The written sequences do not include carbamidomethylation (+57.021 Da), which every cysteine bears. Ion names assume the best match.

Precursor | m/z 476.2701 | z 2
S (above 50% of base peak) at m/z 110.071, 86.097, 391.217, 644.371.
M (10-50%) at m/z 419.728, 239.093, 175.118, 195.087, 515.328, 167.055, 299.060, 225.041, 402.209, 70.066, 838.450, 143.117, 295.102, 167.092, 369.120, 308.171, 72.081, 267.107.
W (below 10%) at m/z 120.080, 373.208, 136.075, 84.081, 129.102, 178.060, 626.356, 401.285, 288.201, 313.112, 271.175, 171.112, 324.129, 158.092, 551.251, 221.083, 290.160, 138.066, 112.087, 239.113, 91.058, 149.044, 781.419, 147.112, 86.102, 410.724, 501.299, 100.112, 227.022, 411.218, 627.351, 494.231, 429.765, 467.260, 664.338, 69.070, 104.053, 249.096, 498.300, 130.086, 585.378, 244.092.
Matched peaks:
  110.071 imm. H
  86.097 imm. L/I
  391.217 y6++
  644.371 y5+
  419.728 y7++
  175.118 y1+
  195.087 internal-GH
  515.328 y4+
  838.450 y7+
  143.117 a2+
  167.092 internal-GH-CO
  308.171 b3+
  267.107 internal-HE
  626.356 y5-H2O+
  401.285 y3+
  288.201 y2+
  271.175 y2-NH3+
  171.112 b2+
  324.129 internal-GHE
  158.092 y1-NH3+
  551.251 b5+
  290.160 b3-H2O+
  112.087 imm. R-NH3
  239.113 internal-HE-CO
  410.724 y7-H2O++
  411.218 y7-NH3++
  494.231 internal-HENI
  467.260 p-H2O++
  664.338 b6+
  249.096 internal-HE-H2O
  498.300 y4-NH3+
  244.092 internal-EN
Best hit: IGHENILR - almost certain, 99%
Modified residues: none; Theoretical neutral mass: 950.5298 Da; Precursor error: -4.3 ppm; Backbone bonds with an ion: 7 of 7; Organism: Nitrospira moscoviensis; Cleavage: one end was not made by the enzyme; Order taken from the database: none

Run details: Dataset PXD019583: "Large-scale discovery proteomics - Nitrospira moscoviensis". The sample was taken from Nitrospira moscoviensis. Conditions of this sample: run type: fraction series; strain: M-1; genome: NZ_CP011801.1; material: cells; medium: NOB mineral salts medium with nitrite; setting: membrane bioreactor, steady state; extract: soluble protein fraction, high pH reversed-phase fractionated; fraction: high pH fraction 5. Proteolysis was carried out with trypsin. The peptides were measured on Q Exactive.